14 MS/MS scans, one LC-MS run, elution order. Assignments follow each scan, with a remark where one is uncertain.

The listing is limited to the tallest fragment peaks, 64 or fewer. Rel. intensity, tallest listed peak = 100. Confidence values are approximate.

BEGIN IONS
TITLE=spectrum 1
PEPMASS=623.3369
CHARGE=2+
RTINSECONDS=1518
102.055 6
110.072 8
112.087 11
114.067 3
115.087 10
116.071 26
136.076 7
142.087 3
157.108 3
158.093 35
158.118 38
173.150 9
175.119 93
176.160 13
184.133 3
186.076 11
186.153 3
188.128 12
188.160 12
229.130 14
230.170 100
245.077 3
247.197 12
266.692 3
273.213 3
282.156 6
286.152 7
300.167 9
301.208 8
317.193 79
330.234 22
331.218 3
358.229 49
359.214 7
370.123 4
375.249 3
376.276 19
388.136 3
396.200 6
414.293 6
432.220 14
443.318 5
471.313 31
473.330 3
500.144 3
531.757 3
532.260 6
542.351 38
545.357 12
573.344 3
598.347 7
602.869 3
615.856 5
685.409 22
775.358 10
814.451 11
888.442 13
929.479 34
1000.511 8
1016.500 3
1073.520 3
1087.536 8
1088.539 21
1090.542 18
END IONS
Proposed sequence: [TMT6plex]-QLAE[Methyl]EDAAR (high)
Calculated monoisotopic mass: 1244.6564 Da | Source protein: Plectin (Plec, Q9QXS1)
Peaks accounted for: 102.055 (imm(E)) | 112.087 (imm(R-NH3)) | 157.108 (y(1)-H2O) | 158.093 (y(1)-NH3) | 175.119 (y(1)) | 229.130 (y(2)-NH3) | 230.170 (whole tag) | 245.077 (int(ED)) | 300.167 (y(3)-NH3) | 317.193 (y(3)) | 330.234 (a(1)) | 358.229 (b(1)) | 370.123 (int(E[Methyl]ED-H2O)) | 388.136 (int(E[Methyl]ED)) | 432.220 (y(4)) | 443.318 (a(2)) | 471.313 (b(2)) | 542.351 (b(3)) | 685.409 (b(4)) | 775.358 (y(7)) | 814.451 (b(5)) | 888.442 (y(8)) | 929.479 (b(6)) | 1000.511 (b(7))

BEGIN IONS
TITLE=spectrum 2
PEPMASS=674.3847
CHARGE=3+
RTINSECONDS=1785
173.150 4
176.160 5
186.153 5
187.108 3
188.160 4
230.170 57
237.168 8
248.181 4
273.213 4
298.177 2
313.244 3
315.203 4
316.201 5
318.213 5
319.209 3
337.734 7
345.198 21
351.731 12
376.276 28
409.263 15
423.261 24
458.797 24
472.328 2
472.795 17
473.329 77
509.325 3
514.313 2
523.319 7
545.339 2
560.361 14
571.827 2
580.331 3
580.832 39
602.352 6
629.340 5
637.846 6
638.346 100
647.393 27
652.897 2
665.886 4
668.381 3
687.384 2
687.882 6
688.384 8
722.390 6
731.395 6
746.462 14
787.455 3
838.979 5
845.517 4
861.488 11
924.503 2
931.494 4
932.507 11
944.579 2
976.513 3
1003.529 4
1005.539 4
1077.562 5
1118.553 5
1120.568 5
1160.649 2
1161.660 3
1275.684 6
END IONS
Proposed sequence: [TMT6plex]-DK[TMT6plex]E[Methyl]VTDDVSSPK[TMT6plex] (high)
Calculated monoisotopic mass: 2020.1297 Da | Source protein: Triadin (Trdn, E9Q9K5)
Peaks accounted for: 187.108 (int(VS)) | 230.170 (whole tag) | 237.168 (y(2)++) | 345.198 (b(1)) | 351.731 (b(2)++) | 376.276 (y(1)) | 423.261 (b(3)++) | 472.795 (b(4)++) | 473.329 (y(2)) | 514.313 (b(5)-H2O++) | 523.319 (b(5)++) | 560.361 (y(3)) | 571.827 (b(6)-H2O++) | 580.832 (b(6)++) | 629.340 (b(7)-H2O++) | 638.346 (b(7)++) | 647.393 (y(4)) | 668.381 (p-H2O+++) | 687.882 (b(8)++) | 688.384 (b(8)++ isotope) | 722.390 (b(9)-H2O++) | 731.395 (b(9)++) | 746.462 (y(5)) | 838.979 (y(11)++) | 845.517 (b(3)) | 861.488 (y(6)) | 944.579 (b(4)) | 976.513 (y(7)) | 1077.562 (y(8)) | 1160.649 (b(6)) | 1161.660 (b(6) isotope) | 1275.684 (b(7))

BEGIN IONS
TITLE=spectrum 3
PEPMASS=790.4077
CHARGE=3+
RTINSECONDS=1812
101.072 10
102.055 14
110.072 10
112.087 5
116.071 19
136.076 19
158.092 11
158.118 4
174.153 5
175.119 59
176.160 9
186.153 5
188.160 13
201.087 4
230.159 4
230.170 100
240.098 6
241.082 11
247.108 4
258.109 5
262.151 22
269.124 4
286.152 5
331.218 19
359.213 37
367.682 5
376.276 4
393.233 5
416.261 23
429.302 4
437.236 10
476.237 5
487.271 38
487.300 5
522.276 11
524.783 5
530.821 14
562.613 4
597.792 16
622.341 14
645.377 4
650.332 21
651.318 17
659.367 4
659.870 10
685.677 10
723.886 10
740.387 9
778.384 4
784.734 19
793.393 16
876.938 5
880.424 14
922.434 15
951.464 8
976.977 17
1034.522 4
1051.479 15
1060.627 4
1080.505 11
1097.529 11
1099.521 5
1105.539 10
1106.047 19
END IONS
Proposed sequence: [TMT6plex]-EQYE[Methyl]EEME[Methyl]AK[TMT6plex]AELQR (moderate); or [TMT6plex]-EQYE[Methyl]EEMEAK[TMT6plex]AE[Methyl]LQR (very low)
Source protein: Myosin-6 (Myh6, Q02566)
Peaks accounted for, assuming the first: 101.072 (imm(Q)) | 102.055 (imm(E)) | 112.087 (imm(R-NH3)) | 136.076 (imm(Y)) | 158.092 (y(1)-NH3) | 175.119 (y(1)) | 230.170 (whole tag) | 286.152 (y(2)-NH3) | 331.218 (a(1)) | 359.213 (b(1)) | 416.261 (y(3)) | 487.271 (b(2)) | 487.300 (y(6)++) | 622.341 (a(3)) | 650.332 (b(3)) | 659.870 (y(9)++) | 784.734 (p-NH3+++) | 793.393 (b(4)) | 922.434 (b(5)) | 1051.479 (b(6))

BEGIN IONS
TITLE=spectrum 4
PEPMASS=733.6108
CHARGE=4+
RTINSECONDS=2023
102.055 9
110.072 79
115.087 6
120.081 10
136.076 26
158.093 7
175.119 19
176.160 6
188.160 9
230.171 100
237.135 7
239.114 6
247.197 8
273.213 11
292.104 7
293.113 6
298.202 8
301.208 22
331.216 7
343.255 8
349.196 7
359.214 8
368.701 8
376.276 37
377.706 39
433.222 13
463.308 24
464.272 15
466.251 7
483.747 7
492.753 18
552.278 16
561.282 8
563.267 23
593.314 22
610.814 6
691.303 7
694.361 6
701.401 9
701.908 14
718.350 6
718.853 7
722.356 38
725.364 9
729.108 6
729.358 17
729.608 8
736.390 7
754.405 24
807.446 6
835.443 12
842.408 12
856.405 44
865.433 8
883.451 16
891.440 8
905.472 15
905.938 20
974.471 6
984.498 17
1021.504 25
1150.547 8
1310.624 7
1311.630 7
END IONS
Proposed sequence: [TMT6plex]-AYEEIADEERFEVHTEGD[Dehydrated]HSK[TMT6plex] (high)
Calculated monoisotopic mass: 2930.4088 Da | Source protein: Myomesin 2 (Myom2, Q14BI5)
Peaks accounted for: 102.055 (imm(E)) | 110.072 (imm(H)) | 120.081 (imm(F)) | 136.076 (imm(Y)) | 230.171 (whole tag) | 237.135 (int(VH)) | 239.114 (int(HT)) | 273.213 (a(1)) | 292.104 (int(GD[Dehydrated]H)) | 293.113 (int(YE)) | 301.208 (b(1)) | 349.196 (y(4)++) | 368.701 (y(5)-H2O++) | 376.276 (y(1)) | 377.706 (y(5)++) | 433.222 (y(6)-H2O++) | 463.308 (y(2)) | 464.272 (b(2)) | 483.747 (y(7)-H2O++) | 492.753 (y(7)++) | 552.278 (y(8)-H2O++) | 561.282 (y(8)++) | 593.314 (b(3)) | 610.814 (y(9)++) | 694.361 (a(4)) | 718.350 (b(10)++) | 718.853 (b(10)++ isotope) | 722.356 (b(4)) | 729.108 (p-H2O++++) | 729.358 (p-NH3++++) | 729.608 (p-NH3++++ isotope) | 736.390 (y(5)-H2O) | 754.405 (y(5)) | 807.446 (a(5)) | 835.443 (b(5)) | 856.405 (b(12)++) | 865.433 (y(6)-H2O) | 883.451 (y(6)) | 891.440 (y(13)++) | 905.938 (b(13)++) | 974.471 (b(14)++) | 984.498 (y(7)) | 1021.504 (b(7)) | 1150.547 (b(8))

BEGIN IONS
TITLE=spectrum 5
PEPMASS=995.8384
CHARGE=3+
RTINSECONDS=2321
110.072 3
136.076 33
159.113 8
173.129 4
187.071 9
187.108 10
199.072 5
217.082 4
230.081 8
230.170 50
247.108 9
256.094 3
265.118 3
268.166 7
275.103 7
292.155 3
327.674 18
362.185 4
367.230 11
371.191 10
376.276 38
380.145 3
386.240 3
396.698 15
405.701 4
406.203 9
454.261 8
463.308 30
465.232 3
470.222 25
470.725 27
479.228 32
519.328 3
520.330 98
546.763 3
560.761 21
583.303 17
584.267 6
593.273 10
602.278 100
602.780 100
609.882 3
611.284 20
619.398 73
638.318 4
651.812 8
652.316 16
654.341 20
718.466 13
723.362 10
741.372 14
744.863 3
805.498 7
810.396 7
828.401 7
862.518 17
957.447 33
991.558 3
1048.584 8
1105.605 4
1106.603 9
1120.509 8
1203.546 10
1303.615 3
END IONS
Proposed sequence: [TMT6plex]-HSEASSEYTVVSVSDAGGEGSVVGSK[TMT6plex] picked at isotope +2 (very high)
Calculated monoisotopic mass: 2982.4824 Da | Source protein: Uncharacterized protein C4orf54 homolog (E0CYV9)
Peaks accounted for: 110.072 (imm(H)) | 136.076 (imm(Y)) | 159.113 (int(VS-CO)) | 187.071 (int(DA)) | 187.108 (int(VS)) | 199.072 (int(SE-H2O)) | 217.082 (int(SE)) | 230.170 (whole tag) | 247.108 (int(YT-H2O)) | 265.118 (int(YT)) | 292.155 (b(3)++) | 327.674 (b(4)++) | 362.185 (b(5)-H2O++) | 367.230 (b(1)) | 371.191 (b(5)++) | 376.276 (y(1)) | 380.145 (int(SEY)) | 405.701 (b(6)-H2O++) | 406.203 (b(6)-H2O++ isotope) | 454.261 (b(2)) | 463.308 (y(2)) | 470.222 (b(7)-H2O++) | 470.725 (b(7)-H2O++ isotope) | 479.228 (b(7)++) | 520.330 (y(3)) | 560.761 (b(8)++) | 583.303 (b(3)) | 602.278 (b(9)-H2O++) | 602.780 (b(9)-H2O++ isotope) | 611.284 (b(9)++) | 619.398 (y(4)) | 651.812 (b(10)-H2O++) | 652.316 (b(10)-H2O++ isotope) | 654.341 (b(4)) | 718.466 (y(5)) | 723.362 (b(5)-H2O) | 741.372 (b(5)) | 744.863 (b(12)-H2O++) | 805.498 (y(6)) | 810.396 (b(6)-H2O) | 828.401 (b(6)) | 862.518 (y(7)) | 957.447 (b(7)) | 991.558 (y(8)) | 1048.584 (y(9)) | 1105.605 (y(10)) | 1106.603 (y(10) isotope) | 1120.509 (b(8)) | 1203.546 (b(9)-H2O)

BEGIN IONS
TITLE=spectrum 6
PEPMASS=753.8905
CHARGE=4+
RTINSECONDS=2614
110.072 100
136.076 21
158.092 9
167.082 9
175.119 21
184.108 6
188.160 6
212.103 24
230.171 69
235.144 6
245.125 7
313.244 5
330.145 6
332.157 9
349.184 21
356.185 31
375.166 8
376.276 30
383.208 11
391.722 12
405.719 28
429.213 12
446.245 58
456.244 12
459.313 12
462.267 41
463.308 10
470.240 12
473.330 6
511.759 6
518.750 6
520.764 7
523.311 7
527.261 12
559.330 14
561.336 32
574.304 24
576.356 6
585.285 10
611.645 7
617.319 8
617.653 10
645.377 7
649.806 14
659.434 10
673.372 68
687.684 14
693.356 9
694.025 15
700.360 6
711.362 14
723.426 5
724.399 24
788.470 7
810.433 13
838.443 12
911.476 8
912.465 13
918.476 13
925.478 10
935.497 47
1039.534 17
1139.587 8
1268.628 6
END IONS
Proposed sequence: [TMT6plex]-TDLNHENLK[TMT6plex]GGD[Dehydrated]DLDPNYVLSSR (low); or [TMT6plex]-TDLNHENLK[TMT6plex]GGDD[Dehydrated]LDPNYVLSSR (low)
Source protein: Creatine kinase M-type (Ckm, P07310)
Peaks accounted for, assuming the first: 110.072 (imm(H)) | 136.076 (imm(Y)) | 158.092 (y(1)-NH3) | 175.119 (y(1)) | 184.108 (int(PN-CO)) | 212.103 (int(PN)) | 230.171 (whole tag) | 245.125 (y(2)-NH3) | 332.157 (y(3)-NH3) | 349.184 (y(3)) | 375.166 (int(PNY)) | 405.719 (b(5)++) | 446.245 (b(2)) | 462.267 (y(4)) | 470.240 (b(6)++) | 518.750 (b(7)-NH3++) | 527.261 (b(7)++) | 559.330 (b(3)) | 561.336 (y(5)) | 617.319 (b(13)+++) | 617.653 (b(13)+++ isotope) | 645.377 (a(4)) | 673.372 (b(4)) | 693.356 (b(15)+++) | 724.399 (y(6)) | 810.433 (b(5)) | 838.443 (y(7)) | 918.476 (y(8)-NH3) | 925.478 (b(13)++) | 935.497 (y(8)) | 1039.534 (b(15)++)

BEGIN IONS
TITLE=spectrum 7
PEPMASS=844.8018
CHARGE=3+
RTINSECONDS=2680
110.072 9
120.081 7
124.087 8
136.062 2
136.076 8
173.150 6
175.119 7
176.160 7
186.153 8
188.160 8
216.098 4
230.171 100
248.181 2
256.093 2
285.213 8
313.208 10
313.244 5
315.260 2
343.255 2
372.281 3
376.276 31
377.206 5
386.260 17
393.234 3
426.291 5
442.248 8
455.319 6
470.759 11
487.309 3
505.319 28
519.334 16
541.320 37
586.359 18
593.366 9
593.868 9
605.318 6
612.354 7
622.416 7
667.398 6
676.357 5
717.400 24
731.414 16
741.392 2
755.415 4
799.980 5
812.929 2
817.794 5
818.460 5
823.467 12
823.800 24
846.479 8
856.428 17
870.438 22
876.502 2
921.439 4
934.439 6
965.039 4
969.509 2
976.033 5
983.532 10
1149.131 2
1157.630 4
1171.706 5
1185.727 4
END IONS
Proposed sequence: [TMT6plex]-M[Oxidation]LDAE[Methyl]DIVNTPK[TMT6plex]PDEK[TMT6plex] (moderate); or [TMT6plex]-M[Oxidation]LDAED[Methyl]IVNTPK[TMT6plex]PDEK[TMT6plex] (very low)
Source protein: Alpha-actinin-3 (Actn3, O88990)
Peaks accounted for, assuming the first: 230.171 (whole tag) | 376.276 (y(1)) | 377.206 (b(1)) | 426.291 (b(2)-CH4SO) | 487.309 (y(2)-H2O) | 505.319 (y(2)) | 541.320 (b(3)-CH4SO) | 586.359 (y(6)++) | 605.318 (b(3)) | 612.354 (b(4)-CH4SO) | 667.398 (int(PK[TMT6plex]PD)) | 676.357 (b(4)) | 717.400 (y(4)) | 755.415 (b(5)-CH4SO) | 799.980 (y(10)++) | 823.467 (p-CH4SO+++) | 823.800 (p-CH4SO+++ isotope) | 870.438 (b(6)-CH4SO) | 934.439 (b(6)) | 983.532 (b(7)-CH4SO) | 1171.706 (y(6))

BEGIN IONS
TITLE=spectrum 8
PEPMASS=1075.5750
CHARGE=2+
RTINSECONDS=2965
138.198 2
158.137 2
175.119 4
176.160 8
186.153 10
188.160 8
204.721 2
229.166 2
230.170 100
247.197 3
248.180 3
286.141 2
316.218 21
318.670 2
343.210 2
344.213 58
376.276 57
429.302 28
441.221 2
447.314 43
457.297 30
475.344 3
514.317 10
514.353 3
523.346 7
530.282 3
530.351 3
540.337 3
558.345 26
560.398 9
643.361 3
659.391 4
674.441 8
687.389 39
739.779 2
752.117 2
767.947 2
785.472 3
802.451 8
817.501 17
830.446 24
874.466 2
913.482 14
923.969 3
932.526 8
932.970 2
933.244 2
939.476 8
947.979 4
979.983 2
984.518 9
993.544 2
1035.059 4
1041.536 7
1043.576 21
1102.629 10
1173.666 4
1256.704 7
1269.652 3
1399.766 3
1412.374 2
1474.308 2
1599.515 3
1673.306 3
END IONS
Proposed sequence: [TMT6plex]-NLTEE[Methyl]M[Oxidation]AGLDE[Methyl]NIAK[TMT6plex] (high)
Calculated monoisotopic mass: 2149.1342 Da
Peaks accounted for: 230.170 (whole tag) | 286.141 (int(GLD)) | 316.218 (a(1)) | 344.213 (b(1)) | 376.276 (y(1)) | 429.302 (a(2)) | 447.314 (y(2)) | 457.297 (b(2)) | 530.351 (a(3)) | 540.337 (b(3)-H2O) | 558.345 (b(3)) | 560.398 (y(3)) | 659.391 (a(4)) | 674.441 (y(4)) | 687.389 (b(4)) | 802.451 (a(5)) | 817.501 (y(5)) | 830.446 (b(5)) | 913.482 (b(6)-CH4SO) | 932.526 (y(6)) | 984.518 (b(7)-CH4SO) | 1041.536 (b(8)-CH4SO) | 1043.576 (p-CH4SO++) | 1102.629 (y(8)) | 1173.666 (y(9)) | 1256.704 (y(10)-CH4SO) | 1269.652 (b(10)-CH4SO) | 1399.766 (y(11)-CH4SO)

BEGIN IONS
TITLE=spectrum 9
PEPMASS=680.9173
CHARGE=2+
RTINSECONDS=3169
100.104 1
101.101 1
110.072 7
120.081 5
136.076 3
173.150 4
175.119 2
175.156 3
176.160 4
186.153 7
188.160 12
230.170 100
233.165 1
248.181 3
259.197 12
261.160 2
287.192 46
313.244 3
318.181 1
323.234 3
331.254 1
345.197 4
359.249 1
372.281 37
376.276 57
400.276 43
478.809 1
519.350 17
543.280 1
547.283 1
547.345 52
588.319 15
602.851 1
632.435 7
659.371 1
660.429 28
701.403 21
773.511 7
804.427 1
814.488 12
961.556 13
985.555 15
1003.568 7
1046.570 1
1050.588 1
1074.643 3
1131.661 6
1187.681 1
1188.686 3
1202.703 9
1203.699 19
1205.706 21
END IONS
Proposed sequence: [TMT6plex]-GLFIIDD[Dehydrated]K[TMT6plex] (low); or [TMT6plex]-GLFIID[Dehydrated]DK[TMT6plex] (low)
Peaks accounted for, assuming the first: 120.081 (imm(F)) | 230.170 (whole tag) | 233.165 (int(LF-CO)) | 259.197 (a(1)) | 261.160 (int(LF)) | 287.192 (b(1)) | 359.249 (y(1)-NH3) | 372.281 (a(2)) | 376.276 (y(1)) | 400.276 (b(2)) | 519.350 (a(3)) | 547.345 (b(3)) | 588.319 (y(3)) | 632.435 (a(4)) | 660.429 (b(4)) | 701.403 (y(4)) | 773.511 (b(5)) | 814.488 (y(5)) | 961.556 (y(6)) | 985.555 (b(7)) | 1074.643 (y(7))

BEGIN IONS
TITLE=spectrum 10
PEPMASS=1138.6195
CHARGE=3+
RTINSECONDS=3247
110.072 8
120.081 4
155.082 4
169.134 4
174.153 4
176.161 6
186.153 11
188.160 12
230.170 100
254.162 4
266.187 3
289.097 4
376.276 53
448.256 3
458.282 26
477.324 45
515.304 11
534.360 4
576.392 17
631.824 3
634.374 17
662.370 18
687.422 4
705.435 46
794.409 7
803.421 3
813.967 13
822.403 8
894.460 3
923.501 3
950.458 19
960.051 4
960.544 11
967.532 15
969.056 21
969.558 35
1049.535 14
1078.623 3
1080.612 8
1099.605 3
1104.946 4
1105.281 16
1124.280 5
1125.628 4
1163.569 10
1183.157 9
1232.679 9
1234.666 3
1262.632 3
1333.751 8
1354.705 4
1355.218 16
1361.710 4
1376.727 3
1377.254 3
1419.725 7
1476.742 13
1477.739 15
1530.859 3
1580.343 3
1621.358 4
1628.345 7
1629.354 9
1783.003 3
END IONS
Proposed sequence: [TMT6plex]-K[Succinyl]GFC[Carbamidomethyl]QVNVVDRPGPPVGPVIFDEVTK[TMT6plex] picked at isotope +1 (high)
Calculated monoisotopic mass: 3411.8266 Da | Source protein: Titin (Ttn, A2ASS6)
Peaks accounted for: 120.081 (imm(F)) | 155.082 (int(PG)) | 230.170 (whole tag) | 254.162 (int(RP)) | 289.097 (int(C[Carbamidomethyl]Q)) | 376.276 (y(1)) | 448.256 (int(PGPPV)) | 458.282 (b(1)) | 477.324 (y(2)) | 515.304 (b(2)) | 576.392 (y(3)) | 631.824 (b(8)++) | 634.374 (a(3)) | 662.370 (b(3)) | 687.422 (y(4)-H2O) | 705.435 (y(4)) | 794.409 (a(4)) | 813.967 (y(13)++) | 822.403 (b(4)) | 950.458 (b(5)) | 960.051 (y(16)-H2O++) | 960.544 (y(16)-NH3++) | 967.532 (y(6)) | 969.056 (y(16)++) | 969.558 (y(16)++ isotope) | 1049.535 (b(6)) | 1080.612 (y(7)) | 1125.628 (y(19)++) | 1163.569 (b(7)) | 1262.632 (b(8)) | 1333.751 (y(10)) | 1354.705 (b(22)++) | 1355.218 (b(22)++ isotope) | 1361.710 (b(9)) | 1476.742 (b(10)) | 1477.739 (b(10) isotope)

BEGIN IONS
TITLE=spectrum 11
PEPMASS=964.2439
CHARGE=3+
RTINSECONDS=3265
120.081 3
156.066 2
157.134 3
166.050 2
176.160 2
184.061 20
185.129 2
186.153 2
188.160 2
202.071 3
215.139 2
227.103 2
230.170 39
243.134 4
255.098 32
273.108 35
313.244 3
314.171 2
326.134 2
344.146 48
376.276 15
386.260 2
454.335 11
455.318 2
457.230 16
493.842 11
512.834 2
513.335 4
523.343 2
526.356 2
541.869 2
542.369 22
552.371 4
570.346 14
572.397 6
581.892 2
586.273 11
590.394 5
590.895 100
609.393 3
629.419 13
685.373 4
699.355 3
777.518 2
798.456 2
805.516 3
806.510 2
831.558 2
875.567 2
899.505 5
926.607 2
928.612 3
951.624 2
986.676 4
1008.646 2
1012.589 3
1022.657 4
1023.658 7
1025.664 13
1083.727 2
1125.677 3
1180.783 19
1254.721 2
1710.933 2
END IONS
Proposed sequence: [TMT6plex]-TAAIEIITLDK[Succinyl]PDPPK[TMT6plex]GPVK[TMT6plex] (very low)
Peaks accounted for: 230.170 (whole tag) | 314.171 (int(AIE)) | 376.276 (y(1)) | 457.230 (int(LDK[Succinyl])) | 493.842 (y(5)++) | 542.369 (y(6)++) | 552.371 (int(PPK[TMT6plex])) | 572.397 (y(3)) | 590.895 (y(7)++) | 609.393 (int(PPK[TMT6plex]G)) | 629.419 (y(4)) | 798.456 (b(12)++) | 805.516 (int(PPK[TMT6plex]GPV)) | 986.676 (y(5)) | 1083.727 (y(6)) | 1180.783 (y(7)) | 1710.933 (b(13))

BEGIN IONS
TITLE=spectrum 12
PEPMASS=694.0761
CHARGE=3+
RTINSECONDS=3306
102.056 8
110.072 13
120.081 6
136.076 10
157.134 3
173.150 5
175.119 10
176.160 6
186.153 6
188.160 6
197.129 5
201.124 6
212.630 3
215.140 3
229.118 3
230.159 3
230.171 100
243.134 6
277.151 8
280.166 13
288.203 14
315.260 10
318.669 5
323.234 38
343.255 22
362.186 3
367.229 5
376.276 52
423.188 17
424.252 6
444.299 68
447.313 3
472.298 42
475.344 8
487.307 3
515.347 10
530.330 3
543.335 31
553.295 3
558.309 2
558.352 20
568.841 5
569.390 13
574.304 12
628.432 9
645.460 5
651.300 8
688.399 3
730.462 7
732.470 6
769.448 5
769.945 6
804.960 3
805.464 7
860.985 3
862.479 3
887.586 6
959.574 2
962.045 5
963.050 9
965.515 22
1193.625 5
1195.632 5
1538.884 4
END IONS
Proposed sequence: [TMT6plex]-LEAPD[Dehydrated]IDLDLELRK[TMT6plex] (low); or [TMT6plex]-LEAPDID[Dehydrated]LDLELRK[TMT6plex] (low)
Peaks accounted for, assuming the first: 102.056 (imm(E)) | 201.124 (int(ID-CO)) | 215.140 (int(LE-CO)) | 229.118 (int(ID)) | 230.171 (whole tag) | 243.134 (int(LE)) | 315.260 (a(1)) | 323.234 (y(3)++) | 343.255 (b(1)) | 376.276 (y(1)) | 423.188 (int(PD[Dehydrated]ID)) | 444.299 (y(5)++) | 472.298 (b(2)) | 543.335 (b(3)) | 558.352 (y(7)++) | 628.432 (y(3)-NH3) | 645.460 (y(3)) | 651.300 (int(PD[Dehydrated]IDLD)) | 688.399 (p-NH3+++) | 769.448 (y(11)++) | 769.945 (y(11)++ isotope) | 804.960 (y(12)++) | 887.586 (y(5)) | 965.515 (b(7)) | 1193.625 (b(9))

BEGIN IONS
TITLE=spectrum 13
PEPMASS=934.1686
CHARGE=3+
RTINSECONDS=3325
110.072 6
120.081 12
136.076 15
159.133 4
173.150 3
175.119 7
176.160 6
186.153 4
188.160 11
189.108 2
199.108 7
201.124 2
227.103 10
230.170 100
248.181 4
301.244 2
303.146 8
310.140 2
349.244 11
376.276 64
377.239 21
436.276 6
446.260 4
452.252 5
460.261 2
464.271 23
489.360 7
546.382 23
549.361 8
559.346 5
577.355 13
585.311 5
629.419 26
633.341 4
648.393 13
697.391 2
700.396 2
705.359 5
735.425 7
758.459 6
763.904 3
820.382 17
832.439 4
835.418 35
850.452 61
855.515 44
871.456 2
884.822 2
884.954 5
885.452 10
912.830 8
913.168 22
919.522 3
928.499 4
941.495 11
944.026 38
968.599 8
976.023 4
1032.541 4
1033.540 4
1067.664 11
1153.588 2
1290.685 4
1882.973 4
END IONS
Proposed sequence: [TMT6plex]-FSIASDYRLE[Methyl]EDVLPEM[Oxidation]GIK[TMT6plex] (low); or [TMT6plex]-FSIASDYRLEE[Methyl]DVLPEM[Oxidation]GIK[TMT6plex] (low); or [TMT6plex]-FSIASDYRLEED[Methyl]VLPEM[Oxidation]GIK[TMT6plex] (very low)
Source protein: Serine (or cysteine) peptidase inhibitor, clade A, member 3K (Serpina3k, A0A0R4J0I1)
Peaks accounted for, assuming the first: 120.081 (imm(F)) | 136.076 (imm(Y)) | 199.108 (int(PE-CO)) | 201.124 (int(SI)) | 227.103 (int(PE)) | 230.170 (whole tag) | 349.244 (a(1)) | 376.276 (y(1)) | 377.239 (b(1)) | 436.276 (a(2)) | 446.260 (b(2)-H2O) | 460.261 (y(6)++) | 464.271 (b(2)) | 489.360 (y(2)) | 546.382 (y(3)) | 549.361 (a(3)) | 559.346 (b(3)-H2O) | 577.355 (b(3)) | 585.311 (b(8)++) | 629.419 (y(4)-CH4SO) | 633.341 (b(9)-NH3++) | 648.393 (b(4)) | 735.425 (b(5)) | 758.459 (y(5)-CH4SO) | 832.439 (b(6)-H2O) | 835.418 (b(12)++) | 850.452 (b(6)) | 855.515 (y(6)-CH4SO) | 884.954 (b(13)++) | 912.830 (p-CH4SO+++) | 913.168 (p-CH4SO+++ isotope) | 919.522 (y(6)) | 928.499 (p-NH3+++) | 941.495 (b(14)++) | 944.026 (y(14)-CH4SO++) | 968.599 (y(7)-CH4SO) | 976.023 (y(14)++) | 1033.540 (y(15)++) | 1067.664 (y(8)-CH4SO)

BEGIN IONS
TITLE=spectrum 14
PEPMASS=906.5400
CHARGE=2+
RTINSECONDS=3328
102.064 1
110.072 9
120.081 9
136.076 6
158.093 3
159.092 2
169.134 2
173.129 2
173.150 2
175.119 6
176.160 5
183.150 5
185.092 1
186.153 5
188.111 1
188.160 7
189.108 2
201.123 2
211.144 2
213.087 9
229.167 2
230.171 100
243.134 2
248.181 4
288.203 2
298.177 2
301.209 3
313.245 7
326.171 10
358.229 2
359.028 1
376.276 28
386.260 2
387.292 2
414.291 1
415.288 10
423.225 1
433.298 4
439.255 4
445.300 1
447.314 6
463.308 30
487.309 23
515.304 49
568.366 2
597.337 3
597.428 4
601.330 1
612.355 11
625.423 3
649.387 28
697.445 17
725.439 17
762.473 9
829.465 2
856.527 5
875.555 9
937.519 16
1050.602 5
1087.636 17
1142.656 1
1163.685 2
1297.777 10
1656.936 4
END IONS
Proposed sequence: [TMT6plex]-GK[Succinyl]PIPDIIWSK[TMT6plex] (high)
Calculated monoisotopic mass: 1811.0599 Da | Source protein: Titin (Ttn, A2ASS6)
Peaks accounted for: 159.092 (imm(W)) | 183.150 (int(PI-CO)) | 185.092 (int(PD-CO)) | 211.144 (int(PI)) | 213.087 (int(PD)) | 230.171 (whole tag) | 298.177 (int(K[Succinyl]P-CO)) | 326.171 (int(K[Succinyl]P)) | 376.276 (y(1)) | 423.225 (int(PIPD)) | 439.255 (int(K[Succinyl]PI)) | 445.300 (y(2)-H2O) | 463.308 (y(2)) | 487.309 (a(2)) | 515.304 (b(2)) | 612.355 (b(3)) | 649.387 (y(3)) | 697.445 (a(4)) | 725.439 (b(4)) | 762.473 (y(4)) | 875.555 (y(5)) | 937.519 (b(6)) | 1050.602 (b(7)) | 1087.636 (y(7)) | 1163.685 (b(8)) | 1297.777 (y(9))

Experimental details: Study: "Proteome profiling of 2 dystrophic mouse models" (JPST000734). This one is from Mus musculus. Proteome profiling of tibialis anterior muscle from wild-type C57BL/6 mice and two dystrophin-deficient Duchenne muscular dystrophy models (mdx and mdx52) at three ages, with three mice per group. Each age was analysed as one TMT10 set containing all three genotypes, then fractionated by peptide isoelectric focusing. Recorded for this sample: strain: C57BL/6 background; material: tibialis anterior muscle; health: mixed: healthy and Duchenne muscular dystrophy models; time: 80 weeks of age; multiplexed genotypes: wild type, mdx, mdx52 (3 mice each); fraction: IEF fraction 38. Protease: trypsin. Recorded with HCD fragmentation (instrument: Q Exactive).